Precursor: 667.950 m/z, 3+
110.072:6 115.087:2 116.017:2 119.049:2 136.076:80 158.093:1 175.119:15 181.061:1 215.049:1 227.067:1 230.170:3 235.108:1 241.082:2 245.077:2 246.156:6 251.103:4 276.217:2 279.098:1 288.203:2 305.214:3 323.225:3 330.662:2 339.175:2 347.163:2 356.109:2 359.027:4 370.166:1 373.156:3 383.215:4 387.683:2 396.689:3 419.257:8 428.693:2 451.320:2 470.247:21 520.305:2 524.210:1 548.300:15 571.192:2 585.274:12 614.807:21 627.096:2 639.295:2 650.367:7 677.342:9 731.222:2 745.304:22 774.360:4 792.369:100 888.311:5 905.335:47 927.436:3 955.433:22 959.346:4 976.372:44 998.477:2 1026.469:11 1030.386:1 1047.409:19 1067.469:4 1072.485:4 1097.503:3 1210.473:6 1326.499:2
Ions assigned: 175.119 is y1, 246.156 is y2, 383.215 is y3, 470.247 is y4, 585.274 is y5, 745.304 is y6, 373.156 is y6(2+), 905.335 is y7, 976.372 is y8, 1047.409 is y9, 524.210 is y9(2+), 1210.473 is y10, 419.257 is b1, 548.300 is b2, 677.342 is b3, 792.369 is b4, 955.433 is b5, 1026.469 is b6, 1097.503 is b7, 158.093 is y1-NH3, 888.311 is y7-NH3, 959.346 is y8-NH3, 1030.386 is y9-NH3, 774.360 is b4-H2O, 520.305 is a2, 927.436 is a5, 998.477 is a6, 227.067 is int. ED-H2O, 235.108 is int. YA, 245.077 is int. ED, 251.103 is int. DY-CO, 279.098 is int. DY, 110.072 is imm H, 136.076 is imm Y, 305.214 is tag ion
Candidate sequences:
  [TMTpro]-NEEDYAAC[Carbamidomethyl]C[Carbamidomethyl]DSHAR - 0.99
Modifications: a TMTpro tag on the N-terminus, carbamidomethylation on C8 and carbamidomethylation on C9 | Theoretical neutral mass: 2000.8277 Da | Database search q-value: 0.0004 | Protein's organism: Python bivittatus | Stretches of unproven order: none

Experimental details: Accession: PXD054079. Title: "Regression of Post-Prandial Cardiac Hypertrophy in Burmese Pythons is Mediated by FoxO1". Sample organism: Python bivittatus. Experimental condition: material: heart ventricle tissue; mixed: pooled feeding timepoints (TMT multiplex). The sample was digested using trypsin. Instrument for these spectra: Q Exactive HF-X. Note that fragments of known charge are reported as if singly charged.